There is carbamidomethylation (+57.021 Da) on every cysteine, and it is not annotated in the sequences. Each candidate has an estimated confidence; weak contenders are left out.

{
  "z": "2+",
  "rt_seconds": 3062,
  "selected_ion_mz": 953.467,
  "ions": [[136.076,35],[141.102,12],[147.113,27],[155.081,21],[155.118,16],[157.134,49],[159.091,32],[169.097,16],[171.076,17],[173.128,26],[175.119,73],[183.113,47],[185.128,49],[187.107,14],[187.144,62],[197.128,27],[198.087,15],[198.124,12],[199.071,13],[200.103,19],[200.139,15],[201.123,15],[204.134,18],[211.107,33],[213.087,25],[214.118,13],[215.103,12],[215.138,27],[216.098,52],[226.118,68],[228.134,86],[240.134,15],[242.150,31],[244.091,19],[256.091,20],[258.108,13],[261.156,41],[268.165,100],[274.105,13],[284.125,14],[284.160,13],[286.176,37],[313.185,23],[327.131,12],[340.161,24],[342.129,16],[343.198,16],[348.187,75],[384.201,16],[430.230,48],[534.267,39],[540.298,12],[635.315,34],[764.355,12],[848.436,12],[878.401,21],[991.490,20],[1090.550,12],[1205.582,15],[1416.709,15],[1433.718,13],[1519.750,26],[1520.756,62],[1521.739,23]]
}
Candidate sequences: {"LNTDGTVDVLNETWSGGK": "99%"}
Molecular formula: C81H128N22O31
Intensity explained: 29%
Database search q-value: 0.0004
Precursor neutral mass: 1904.919 Da
Fragment assignments: 147.11 -> y1 | 204.13 -> y2 | 261.16 -> y3 | 348.19 -> y4 | 534.27 -> y5 | 635.32 -> y6 | 764.36 -> y7 | 878.40 -> y8 | 991.49 -> y9 | 1090.55 -> y10 | 1205.58 -> y11 | 228.13 -> b2 | 187.11 -> y2-17 | 211.11 -> b2-17 | 200.14 -> a2 | 256.09 -> int. TDG-18 | 274.11 -> int. TDG | 159.09 -> imm W

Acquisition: Protein cleavage by trypsin. Ions fragmented via HCD.